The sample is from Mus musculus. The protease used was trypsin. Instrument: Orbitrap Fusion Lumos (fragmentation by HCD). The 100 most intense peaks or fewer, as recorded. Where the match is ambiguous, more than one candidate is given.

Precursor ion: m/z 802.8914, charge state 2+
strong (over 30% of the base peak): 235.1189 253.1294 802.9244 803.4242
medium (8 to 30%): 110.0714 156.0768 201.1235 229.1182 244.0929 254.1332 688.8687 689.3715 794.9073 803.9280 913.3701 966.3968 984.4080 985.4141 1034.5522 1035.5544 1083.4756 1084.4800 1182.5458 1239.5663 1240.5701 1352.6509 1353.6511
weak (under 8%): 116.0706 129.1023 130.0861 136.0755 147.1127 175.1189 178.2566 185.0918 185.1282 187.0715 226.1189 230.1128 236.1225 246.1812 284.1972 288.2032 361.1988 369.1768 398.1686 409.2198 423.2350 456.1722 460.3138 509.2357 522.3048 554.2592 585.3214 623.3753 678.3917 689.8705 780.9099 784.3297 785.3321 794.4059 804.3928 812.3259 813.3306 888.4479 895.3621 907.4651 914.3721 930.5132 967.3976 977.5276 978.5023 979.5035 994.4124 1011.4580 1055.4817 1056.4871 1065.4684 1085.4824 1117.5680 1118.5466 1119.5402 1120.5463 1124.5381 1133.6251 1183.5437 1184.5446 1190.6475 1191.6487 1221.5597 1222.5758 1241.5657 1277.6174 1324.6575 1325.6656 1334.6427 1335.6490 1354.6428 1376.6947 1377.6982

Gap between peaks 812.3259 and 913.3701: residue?
The observed gap, 101.0442, agrees with the residue mass of threonine (T), 101.0477.

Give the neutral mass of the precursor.
Evaluating 2 × (m/z − 1.00728) gives 1603.768 Da.

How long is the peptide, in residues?
15 residues long.

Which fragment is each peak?
- immonium H, 110.0714
- y1, 156.0768
- int. DA, 187.0715
- a2, 201.1235
- b2, 229.1182
- y2-H2O, 235.1189
- y2-H2O iso1, 236.1225
- y2, 253.1294
- y2 iso1, 254.1332
- int. HTAV, 409.2198
- y4, 423.2350
- y5, 522.3048
- a7, 784.3297
- a7 iso1, 785.3321
- b7, 812.3259
- b7 iso1, 813.3306
- b8-H2O, 895.3621
- b8, 913.3701
- b8 iso1, 914.3721
- y9, 930.5132
- b9-H2O, 966.3968
- b9-H2O iso1, 967.3976
- b9, 984.4080
- b9 iso1, 985.4141
- a10, 1055.4817
- a10 iso1, 1056.4871
- b10-H2O, 1065.4684
- b10, 1083.4756
- b10 iso1, 1084.4800
- b10 iso2, 1085.4824
- b11, 1182.5458
- b11 iso1, 1183.5437
- b11 iso2, 1184.5446
- b12-H2O, 1221.5597
- b12, 1239.5663
- b12 iso1, 1240.5701
- b12 iso2, 1241.5657
- a13, 1324.6575
- a13 iso1, 1325.6656
- b13-H2O, 1334.6427
- b13-H2O iso1, 1335.6490
- b13, 1352.6509
- b13 iso1, 1353.6511
- b13 iso2, 1354.6428

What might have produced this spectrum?
#1 VEMEDAHTAVVGIPH | confident

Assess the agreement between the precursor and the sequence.
Referenced to the computed m/z of 802.8905, the error is +1.1 ppm.

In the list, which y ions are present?
y1, y2, y4, y5 and y9.

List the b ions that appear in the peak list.
b2, b7, b8, b9, b10, b11, b12 and b13.

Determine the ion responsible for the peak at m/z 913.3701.
m/z: 913.3701 | Ion: b8 | Description: the first 8 residues (VEMEDAHT), charge 1+